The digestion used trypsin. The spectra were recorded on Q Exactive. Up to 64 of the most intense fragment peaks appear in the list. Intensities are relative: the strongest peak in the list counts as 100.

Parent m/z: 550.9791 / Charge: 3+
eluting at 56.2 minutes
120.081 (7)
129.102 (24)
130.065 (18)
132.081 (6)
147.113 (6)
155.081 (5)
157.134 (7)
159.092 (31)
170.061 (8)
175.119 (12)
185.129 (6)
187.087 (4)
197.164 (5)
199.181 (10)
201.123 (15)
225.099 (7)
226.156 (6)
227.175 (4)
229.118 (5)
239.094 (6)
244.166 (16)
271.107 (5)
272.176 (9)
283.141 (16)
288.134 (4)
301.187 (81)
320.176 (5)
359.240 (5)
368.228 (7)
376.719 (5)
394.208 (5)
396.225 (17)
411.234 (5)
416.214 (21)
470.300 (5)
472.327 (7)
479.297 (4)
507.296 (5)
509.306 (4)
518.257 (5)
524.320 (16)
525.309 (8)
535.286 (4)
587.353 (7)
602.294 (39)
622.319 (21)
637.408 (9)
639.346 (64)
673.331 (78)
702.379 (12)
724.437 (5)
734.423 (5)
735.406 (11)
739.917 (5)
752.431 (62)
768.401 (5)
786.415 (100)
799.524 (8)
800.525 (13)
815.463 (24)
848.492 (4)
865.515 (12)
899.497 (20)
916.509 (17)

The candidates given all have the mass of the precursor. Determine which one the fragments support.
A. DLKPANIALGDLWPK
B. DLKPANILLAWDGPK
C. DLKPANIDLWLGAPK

Answer: B

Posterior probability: 0.99
Fragment matches: 786.415 (y7+) | 301.187 (y3+) | 673.331 (y6+) | 639.346 (b6+) | 752.431 (b7+) | 602.294 (y5+) | 159.092 (imm. W) | 129.102 (y1-H2O+) | 622.319 (b6-NH3+) | 416.214 (y4+) | 899.497 (y8+) | 396.225 (internal PANI) | 283.141 (internal PAN) | 244.166 (y2+) | 201.123 (a2+) | 865.515 (b8+) | 735.406 (b7-NH3+) | 199.181 (internal IL-CO) | 157.134 (internal LA-CO) | 147.113 (y1+) | 226.156 (y2-H2O+) | 185.129 (internal LA) | 724.437 (a7+) | 734.423 (b7-H2O+) | 229.118 (b2+) | 768.401 (y7-H2O+) | 376.719 (b7++) | 320.176 (b6++) | 507.296 (b5-H2O+) | 411.234 (internal KPAN) | 155.081 (internal GP) | 227.175 (internal IL) | 509.306 (internal PANIL) | 848.492 (b8-NH3+)
Likely also present: WTLDDLALR/2 at m/z 551.80, with 175.119 (y1+) | 288.134 (b2+) | 359.240 (y3+) | 472.327 (y4+) | 587.353 (y5+) | 702.379 (y6+) | 815.463 (y7+) | 916.509 (y8+)